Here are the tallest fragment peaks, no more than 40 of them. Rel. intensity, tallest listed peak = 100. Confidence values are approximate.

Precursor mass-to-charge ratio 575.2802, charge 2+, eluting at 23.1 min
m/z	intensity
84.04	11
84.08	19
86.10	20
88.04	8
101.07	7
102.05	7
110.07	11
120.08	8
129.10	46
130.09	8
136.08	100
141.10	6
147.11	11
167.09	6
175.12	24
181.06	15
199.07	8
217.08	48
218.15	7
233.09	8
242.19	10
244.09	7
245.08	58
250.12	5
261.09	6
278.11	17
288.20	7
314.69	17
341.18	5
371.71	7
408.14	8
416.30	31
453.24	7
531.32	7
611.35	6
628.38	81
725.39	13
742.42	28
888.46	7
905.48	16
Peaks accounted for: 175.12 y1 | 288.20 y2 | 416.30 y3 | 531.32 y4 | 628.38 y5 | 314.69 y5++ | 742.42 y6 | 371.71 y6++ | 905.48 y7 | 453.24 y7++ | 245.08 b2 | 408.14 b3 | 611.35 y5-NH3 | 725.39 y6-NH3 | 888.46 y7-NH3 | 88.04 a1 | 217.08 a2 | 242.19 internal-KL | 250.12 internal-YN-CO | 278.11 internal-YN | 341.18 internal-PDK | 84.04 E-H2O immonium | 84.08 K-NH3 immonium | 86.10 L/I immonium | 102.05 E immonium | 136.08 Y immonium
Peptide: DEYNPDKLR [99%]
Modified residues: none
Calculated mass: 1148.5462 Da
Intensity explained: 79%
Backbone bonds with an ion: 7 of 8
Precursor neutral mass: 1148.546 Da

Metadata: Source species: Escherichia coli. Enzyme: trypsin. MS2 spectra: HCD, acquired on Q Exactive.